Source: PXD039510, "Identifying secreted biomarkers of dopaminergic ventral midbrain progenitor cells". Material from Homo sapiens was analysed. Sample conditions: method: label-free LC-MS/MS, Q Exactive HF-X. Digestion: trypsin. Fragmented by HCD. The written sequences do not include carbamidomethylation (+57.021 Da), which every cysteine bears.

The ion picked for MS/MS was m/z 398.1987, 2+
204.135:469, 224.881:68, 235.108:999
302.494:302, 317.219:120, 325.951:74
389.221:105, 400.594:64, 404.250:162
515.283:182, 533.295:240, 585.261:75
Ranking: {"DFESLGK": "almost certain"}
Formula: C35H54N8O13 | Calculated mass: 794.3810 Da | Precursor error: +2.3 ppm | Matched intensity: 76% | Cleavages seen: 4 of 6 | Protein's organism: Homo sapiens | Residues whose order the peaks leave open: D1-F2, G6-K7
Ions assigned:
- 204.135: y2
- 235.108: a2
- 317.219: y3
- 404.250: y4
- 515.283: y5-H2O
- 533.295: y5